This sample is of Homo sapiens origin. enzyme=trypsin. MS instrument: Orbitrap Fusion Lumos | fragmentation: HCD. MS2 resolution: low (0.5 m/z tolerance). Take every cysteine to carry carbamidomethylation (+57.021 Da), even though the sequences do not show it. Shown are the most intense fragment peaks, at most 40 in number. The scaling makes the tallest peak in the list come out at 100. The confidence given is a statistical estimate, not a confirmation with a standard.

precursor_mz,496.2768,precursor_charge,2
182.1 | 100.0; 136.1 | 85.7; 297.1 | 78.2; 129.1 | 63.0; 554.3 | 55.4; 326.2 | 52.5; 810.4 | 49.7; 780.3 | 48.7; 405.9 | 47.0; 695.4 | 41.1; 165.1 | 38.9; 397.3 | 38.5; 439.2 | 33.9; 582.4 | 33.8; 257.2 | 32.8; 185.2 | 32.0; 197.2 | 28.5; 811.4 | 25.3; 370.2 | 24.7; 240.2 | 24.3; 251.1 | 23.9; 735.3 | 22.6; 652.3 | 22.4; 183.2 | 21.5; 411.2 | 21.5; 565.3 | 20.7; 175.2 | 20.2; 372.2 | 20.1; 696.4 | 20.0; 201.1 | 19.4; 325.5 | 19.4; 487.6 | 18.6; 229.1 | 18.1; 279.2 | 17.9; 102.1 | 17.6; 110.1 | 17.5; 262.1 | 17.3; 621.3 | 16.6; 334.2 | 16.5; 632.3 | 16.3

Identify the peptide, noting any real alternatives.
KKPLDIDY
Estimated confidence: confident

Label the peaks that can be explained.
182.1 y1; 297.1 y2; 735.3 y6; 257.2 b2; 582.4 b5; 695.4 b6; 810.4 b7; 405.9 b7++; 279.2 y2-H2O; 240.2 b2-NH3; 565.3 b5-NH3; 229.1 a2; 326.2 a3; 487.6 parent-H2O++; 136.1 imm. Y; 696.4 b6 13C; 811.4 b7 13C

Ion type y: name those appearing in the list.
y1, y2 and y6.

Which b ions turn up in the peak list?
b2, b5, b6 and b7.

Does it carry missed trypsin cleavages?
1, after K1.

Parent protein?
Troponin T, slow skeletal muscle (TNNT1, P13805), residues 190 to 197.